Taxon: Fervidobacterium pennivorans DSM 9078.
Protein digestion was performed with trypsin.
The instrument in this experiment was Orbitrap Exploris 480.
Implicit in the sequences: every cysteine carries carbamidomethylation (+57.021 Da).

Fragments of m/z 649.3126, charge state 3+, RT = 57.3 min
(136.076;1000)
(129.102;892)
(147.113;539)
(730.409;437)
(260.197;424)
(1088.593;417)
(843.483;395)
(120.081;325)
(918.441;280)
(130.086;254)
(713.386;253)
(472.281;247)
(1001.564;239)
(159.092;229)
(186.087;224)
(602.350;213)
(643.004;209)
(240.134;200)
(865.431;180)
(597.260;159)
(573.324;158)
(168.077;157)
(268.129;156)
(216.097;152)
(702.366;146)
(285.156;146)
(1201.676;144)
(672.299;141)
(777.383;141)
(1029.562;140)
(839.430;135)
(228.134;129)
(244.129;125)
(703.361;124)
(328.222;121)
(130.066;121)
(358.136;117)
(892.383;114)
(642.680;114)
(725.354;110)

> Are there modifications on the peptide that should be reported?
Nope.

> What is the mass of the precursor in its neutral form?
1944.916 Da, obtained as 3 × (m/z − 1.00728).

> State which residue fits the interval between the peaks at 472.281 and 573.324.
With a residue mass of 101.048, threonine (T) matches the gap of 101.043.

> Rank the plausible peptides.
NTGRVQFDYYETPDLK
How sure: 0.99

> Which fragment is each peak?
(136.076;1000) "Imm-Y"
(129.102;892) "y1-H2O"
(147.113;539) "y1"
(730.409;437) "unknown"
(260.197;424) "y2"
(1088.593;417) "unknown"
(843.483;395) "unknown"
(120.081;325) "Imm-F"
(918.441;280) "b8"
(130.086;254) "y1-NH3"
(713.386;253) "unknown"
(472.281;247) "y4"
(1001.564;239) "unknown"
(159.092;229) "unknown"
(186.087;224) "unknown"
(602.350;213) "unknown"
(643.004;209) "unknown"
(240.134;200) "unknown"
(865.431;180) "y7"
(597.260;159) "unknown"
(573.324;158) "y5"
(168.077;157) "unknown"
(268.129;156) "unknown"
(216.097;152) "b2"
(702.366;146) "y6"
(285.156;146) "unknown"
(1201.676;144) "unknown"
(672.299;141) "unknown"
(777.383;141) "unknown"
(1029.562;140) "unknown"
(839.430;135) "unknown"
(228.134;129) "unknown"
(244.129;125) "unknown"
(703.361;124) "unknown"
(328.222;121) "unknown"
(130.066;121) "unknown"
(358.136;117) "unknown"
(892.383;114) "unknown"
(642.680;114) "unknown"
(725.354;110) "unknown"
Apparently also in the isolation window: QGVSQDKLSGTIQNDILK/3 at m/z 648.68, with 186.087 is b2 | 285.156 is b3 | 602.350 is y5 | 730.409 is y6 | 1001.564 is y9 | 1088.593 is y10 | 1201.676 is y11